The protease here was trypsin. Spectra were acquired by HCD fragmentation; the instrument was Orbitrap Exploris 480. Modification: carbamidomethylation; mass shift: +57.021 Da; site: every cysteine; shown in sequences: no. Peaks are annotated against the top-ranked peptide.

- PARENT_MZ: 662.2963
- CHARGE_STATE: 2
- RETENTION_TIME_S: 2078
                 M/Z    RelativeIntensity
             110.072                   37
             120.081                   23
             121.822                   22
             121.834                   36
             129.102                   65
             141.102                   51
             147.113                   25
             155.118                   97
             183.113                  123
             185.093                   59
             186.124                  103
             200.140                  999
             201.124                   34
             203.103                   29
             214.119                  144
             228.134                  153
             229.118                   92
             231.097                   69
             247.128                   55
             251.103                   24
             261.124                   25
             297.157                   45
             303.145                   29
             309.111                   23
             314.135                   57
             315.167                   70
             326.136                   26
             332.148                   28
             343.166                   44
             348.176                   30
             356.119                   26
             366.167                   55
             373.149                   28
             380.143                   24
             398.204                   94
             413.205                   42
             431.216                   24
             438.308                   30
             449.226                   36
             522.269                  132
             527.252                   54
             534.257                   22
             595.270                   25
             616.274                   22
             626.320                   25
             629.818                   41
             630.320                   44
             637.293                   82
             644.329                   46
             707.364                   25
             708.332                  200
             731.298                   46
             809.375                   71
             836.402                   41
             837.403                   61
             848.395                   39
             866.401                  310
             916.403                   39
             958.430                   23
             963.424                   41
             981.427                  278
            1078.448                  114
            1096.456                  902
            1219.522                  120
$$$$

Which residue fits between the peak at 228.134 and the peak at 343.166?
The two peaks differ by 115.032; this matches aspartate (D), residue mass 115.027.

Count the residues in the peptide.
12 amino acid residues.

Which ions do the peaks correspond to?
[(200.140, "a(2)+"), (201.124, "int(ID-CO)"), (228.134, "b(2)+"), (229.118, "int(ID)"), (251.103, "y(2)-H2O+"), (261.124, "int(PY)"), (315.167, "a(3)+"), (326.136, "b(3)-NH3+"), (343.166, "b(3)+"), (366.167, "y(3)+"), (522.269, "y(4)+"), (637.293, "y(5)+"), (708.332, "y(6)+"), (809.375, "y(7)+"), (848.395, "y(8)-H2O+"), (866.401, "y(8)+"), (958.430, "b(9)+"), (963.424, "y(9)-H2O+"), (981.427, "y(9)+"), (1078.448, "y(10)-H2O+"), (1096.456, "y(10)+")]

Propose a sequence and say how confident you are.
* NIDDGTADRPYS	99%